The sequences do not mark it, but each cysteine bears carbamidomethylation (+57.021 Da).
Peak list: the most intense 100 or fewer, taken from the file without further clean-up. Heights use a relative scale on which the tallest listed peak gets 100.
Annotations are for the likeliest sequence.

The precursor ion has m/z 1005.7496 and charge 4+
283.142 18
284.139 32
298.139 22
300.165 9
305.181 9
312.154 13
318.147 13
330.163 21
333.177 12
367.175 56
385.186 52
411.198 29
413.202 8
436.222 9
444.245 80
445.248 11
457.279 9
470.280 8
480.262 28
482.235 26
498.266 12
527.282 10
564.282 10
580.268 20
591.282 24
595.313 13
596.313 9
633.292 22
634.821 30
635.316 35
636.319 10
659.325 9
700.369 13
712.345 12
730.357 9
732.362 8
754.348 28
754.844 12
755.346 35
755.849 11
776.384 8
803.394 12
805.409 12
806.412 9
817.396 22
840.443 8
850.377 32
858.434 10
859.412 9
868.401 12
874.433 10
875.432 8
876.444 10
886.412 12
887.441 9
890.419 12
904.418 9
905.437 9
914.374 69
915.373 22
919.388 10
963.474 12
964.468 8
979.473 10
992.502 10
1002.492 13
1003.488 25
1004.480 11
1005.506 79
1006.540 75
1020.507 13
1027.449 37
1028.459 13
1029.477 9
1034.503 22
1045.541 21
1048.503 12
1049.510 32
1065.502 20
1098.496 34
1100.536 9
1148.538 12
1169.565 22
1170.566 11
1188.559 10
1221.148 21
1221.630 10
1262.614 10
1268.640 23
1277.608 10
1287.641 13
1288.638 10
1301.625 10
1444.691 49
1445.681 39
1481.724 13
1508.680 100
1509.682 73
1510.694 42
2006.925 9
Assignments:
y4: 444.245
y5: 591.282
y6: 754.348
y7: 914.374
y8: 1027.449
y9: 1098.496
y13: 1508.680
y17++: 1003.488
b3: 330.163
b6: 659.325
b7: 730.357
b8: 817.396
b9: 904.418
b11: 1100.536
y5-CH4SO: 527.282
y7-CH4SO: 850.377
y9-CH4SO: 1034.503
y13-CH4SO: 1444.691
b3-H2O: 312.154
b7-H2O: 712.345
b9-H2O: 886.412
b12-H2O: 1169.565
b13-H2O: 1268.640
internal PAN: 283.142
internal PEA: 298.139
internal PWT-H2O: 367.175
internal PWT: 385.186
internal PANQ: 411.198
internal PANQA: 482.235
y4 isotope: 445.248
y7 isotope: 915.373
y8 isotope: 1028.459
b12-H2O isotope: 1170.566
y13 isotope: 1509.682
y13 2nd isotope: 1510.694
Putative peptide: LESLTDASSPVSVLVWTTQPWTIPANQAICYM[Oxidation]PEAK, probability 90%
Modifications: oxidation on M32
Monoisotopic mass: 4018.9696 Da
Precursor mass error: -0.1 ppm
Bonds covered: 14 of 35
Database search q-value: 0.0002
Protein match: Isoleucine--tRNA ligase, mitochondrial (Iars2, Q8BIJ6)
Location: 282-317
Order not shown by the fragments: L1-S3, L4-D6, P10-V11, S12-Q19, P20-I23, P24-Q27, P33-K36
Likely interfering peptide: VSM[Oxidation]ELGGLAPFIVFDSANVDQAVAGAMASK [z=3] - y3 305.181, y4 436.222, y6 564.282, b6 633.292, y7 635.316, b8 803.394, b9 874.433, y11 1048.503

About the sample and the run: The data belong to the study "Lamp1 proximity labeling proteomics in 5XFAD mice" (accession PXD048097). The biological source of the sample is Mus musculus. Protease for the digest: trypsin. The instrument was Q Exactive, and the fragmentation method was HCD.